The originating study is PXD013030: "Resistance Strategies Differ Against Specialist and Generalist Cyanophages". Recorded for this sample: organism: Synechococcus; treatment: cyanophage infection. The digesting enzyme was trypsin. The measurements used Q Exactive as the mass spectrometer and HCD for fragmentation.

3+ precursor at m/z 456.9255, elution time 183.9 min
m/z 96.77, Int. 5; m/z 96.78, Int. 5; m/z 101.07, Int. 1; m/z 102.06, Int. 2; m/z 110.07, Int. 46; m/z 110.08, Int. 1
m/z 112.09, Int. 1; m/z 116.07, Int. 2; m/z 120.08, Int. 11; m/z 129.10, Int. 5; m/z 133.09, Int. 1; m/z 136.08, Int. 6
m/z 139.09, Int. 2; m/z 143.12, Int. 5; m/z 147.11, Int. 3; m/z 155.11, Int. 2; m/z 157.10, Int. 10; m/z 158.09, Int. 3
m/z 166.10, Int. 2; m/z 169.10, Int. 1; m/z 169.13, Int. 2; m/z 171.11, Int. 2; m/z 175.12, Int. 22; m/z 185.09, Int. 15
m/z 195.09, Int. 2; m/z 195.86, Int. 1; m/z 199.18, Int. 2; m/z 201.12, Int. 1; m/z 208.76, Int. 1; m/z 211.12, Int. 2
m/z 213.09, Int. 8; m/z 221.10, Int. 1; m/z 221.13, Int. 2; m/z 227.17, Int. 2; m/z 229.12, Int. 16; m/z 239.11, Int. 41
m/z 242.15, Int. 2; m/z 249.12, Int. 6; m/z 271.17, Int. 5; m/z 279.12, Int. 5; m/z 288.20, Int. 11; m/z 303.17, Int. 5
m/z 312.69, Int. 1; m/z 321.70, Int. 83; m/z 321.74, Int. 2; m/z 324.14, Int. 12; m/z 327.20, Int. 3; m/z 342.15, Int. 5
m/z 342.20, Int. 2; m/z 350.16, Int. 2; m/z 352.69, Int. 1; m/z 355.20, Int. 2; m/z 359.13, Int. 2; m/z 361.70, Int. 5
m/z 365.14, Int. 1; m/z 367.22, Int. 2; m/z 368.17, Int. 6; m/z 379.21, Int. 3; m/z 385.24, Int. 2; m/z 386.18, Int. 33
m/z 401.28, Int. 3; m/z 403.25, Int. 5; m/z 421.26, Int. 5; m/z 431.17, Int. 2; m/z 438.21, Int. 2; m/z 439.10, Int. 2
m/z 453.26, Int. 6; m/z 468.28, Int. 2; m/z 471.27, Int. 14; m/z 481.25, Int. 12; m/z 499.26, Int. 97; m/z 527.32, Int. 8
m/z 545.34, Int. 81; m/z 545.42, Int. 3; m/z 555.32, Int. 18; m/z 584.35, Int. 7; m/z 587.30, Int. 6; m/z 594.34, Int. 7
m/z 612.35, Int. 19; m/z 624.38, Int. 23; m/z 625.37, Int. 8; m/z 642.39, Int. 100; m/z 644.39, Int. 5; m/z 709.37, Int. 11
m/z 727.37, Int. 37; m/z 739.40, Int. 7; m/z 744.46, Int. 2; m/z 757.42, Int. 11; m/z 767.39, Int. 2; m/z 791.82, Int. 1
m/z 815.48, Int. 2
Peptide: HTFLIDPSGILR [very high, 99%]
Calculated mass: 1367.7561 Da
Mass error: -1.1 ppm
Intensity explained: 82%
Backbone bonds with an ion: 9 of 11
Residues whose order the peaks leave open: H1-T2, S8-G9
Labelled peaks: y1 (175.12) | y2 (288.20) | y3 (401.28) | y5 (545.34) | y6 (642.39) | y6^2+ (321.70) | y7 (757.42) | y7^2+ (379.21) | b2 (239.11) | b3 (386.18) | b4 (499.26) | b5 (612.35) | b6 (727.37) | y1-17 (158.09) | y2-17 (271.17) | y5-18 (527.32) | y6-18 (624.38) | y6-18^2+ (312.69) | y7-18 (739.40) | b2-18 (221.10) | b3-18 (368.17) | b4-18 (481.25) | b5-18 (594.34) | b6-18 (709.37) | a2 (211.12) | a4 (471.27) | a5 (584.35) | GI-28 internal (143.12) | PS-28 internal (157.10) | GI internal (171.11) | PS internal (185.09) | LI-28 internal (199.18) | ID-28 internal (201.12) | DP internal (213.09) | TF-28 internal (221.13) | LI internal (227.17) | ID internal (229.12) | TF internal (249.12) | PSGI internal (355.20) | PSGIL internal (468.28) | H immonium (110.07) | R-17 immonium (112.09) | F immonium (120.08)